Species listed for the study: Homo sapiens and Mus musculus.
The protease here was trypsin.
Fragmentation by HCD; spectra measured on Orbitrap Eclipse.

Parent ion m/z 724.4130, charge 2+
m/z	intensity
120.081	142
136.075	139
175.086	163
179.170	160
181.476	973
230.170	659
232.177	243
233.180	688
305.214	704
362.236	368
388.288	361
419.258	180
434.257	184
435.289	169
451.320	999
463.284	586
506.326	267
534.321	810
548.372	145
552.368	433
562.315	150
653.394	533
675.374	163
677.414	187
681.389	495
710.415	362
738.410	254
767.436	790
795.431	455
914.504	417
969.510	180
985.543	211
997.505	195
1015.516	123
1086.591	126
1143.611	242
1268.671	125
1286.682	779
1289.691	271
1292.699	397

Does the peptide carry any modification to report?
Yes, the peptide has a TMTpro tag on the N-terminus, oxidation on W7 and a TMTpro tag on K8.

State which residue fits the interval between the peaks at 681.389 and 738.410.
gap=57.021; residue=glycine (G); residue mass=57.021

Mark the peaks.
y1 +K(tmtpro) = 451.320 | y2 +W(ox) = 653.394 | y3 +G = 710.415 | y4 +G = 767.436 | y5 +F = 914.504 | y6 +A = 985.543 | y7 +T = 1086.591 | b1 +(tmtpro)-G = 362.236 | b2 +T = 463.284 | b3 +A = 534.321 | b4 +F = 681.389 | b5 +G = 738.410 | b6 +G = 795.431 | b7 +W(ox) = 997.505 | a2 = 435.289 | a3 = 506.326 | a7 = 969.510 | imm(F) = 120.081 | cleaved tag = 305.214

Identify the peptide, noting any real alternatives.
* (tmtpro)-GTAFGGW(ox)K(tmtpro) (high)

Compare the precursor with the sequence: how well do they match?
The error is -0.1 ppm, given a calculated m/z of 724.4131.

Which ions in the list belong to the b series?
b1, b2, b3, b4, b5, b6 and b7.

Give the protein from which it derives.
Alcohol dehydrogenase class-3 (ADH5, P11766, Homo sapiens), residues 316 to 323; number of other genes with the same peptide: 1.